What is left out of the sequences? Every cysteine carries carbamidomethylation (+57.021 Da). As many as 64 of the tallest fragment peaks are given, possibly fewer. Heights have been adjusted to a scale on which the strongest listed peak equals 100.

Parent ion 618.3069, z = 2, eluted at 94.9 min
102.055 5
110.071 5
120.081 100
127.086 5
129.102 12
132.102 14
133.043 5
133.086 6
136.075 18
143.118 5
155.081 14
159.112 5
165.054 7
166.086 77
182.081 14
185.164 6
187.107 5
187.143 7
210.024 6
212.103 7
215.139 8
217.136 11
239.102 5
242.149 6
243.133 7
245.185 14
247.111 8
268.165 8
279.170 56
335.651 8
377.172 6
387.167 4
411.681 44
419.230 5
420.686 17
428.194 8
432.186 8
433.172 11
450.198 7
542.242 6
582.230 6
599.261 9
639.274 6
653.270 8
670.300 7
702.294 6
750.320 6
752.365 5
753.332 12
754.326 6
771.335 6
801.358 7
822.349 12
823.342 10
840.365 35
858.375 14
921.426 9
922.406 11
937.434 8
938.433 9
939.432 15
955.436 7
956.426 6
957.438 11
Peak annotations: 166.086 = y1; 279.170 = y2; 155.081 = b2; 268.165 = b3; 428.194 = b4; 542.242 = b5; 599.261 = b6; 670.300 = b7; 771.335 = b8; 858.375 = b9; 957.438 = b10; 582.230 = b6-NH3; 653.270 = b7-NH3; 753.332 = b8-H2O; 754.326 = b8-NH3; 840.365 = b9-H2O; 939.432 = b10-H2O; 127.086 = a2; 159.112 = internal-SV-CO; 187.107 = internal-SV; 120.081 = immonium F; 133.043 = immonium C(cam)
Peptide call: GPLCNGATSVLF (99%)
Modified residues: only the fixed ones | Calculated monoisotopic mass: 1234.6016 Da | Error: -1.9 ppm | From protein: Acetyl-coenzyme A synthetase 2-like, mitochondrial (ACSS1, Q9NUB1) | Protein positions: 349-360 | Protein's organism: Homo sapiens | Neutral mass: 1234.599 Da

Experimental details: The specimen is from Homo sapiens. The sample: material: prefrontal cortex, sarkosyl-insoluble filament extract; clinical group: FTLD-TDP type C; extract: sarkosyl-insoluble, chymotrypsin digest; fraction: 1. Digestion enzyme: chymotrypsin. Peptides were fragmented with HCD and the spectra were recorded on Q Exactive Plus.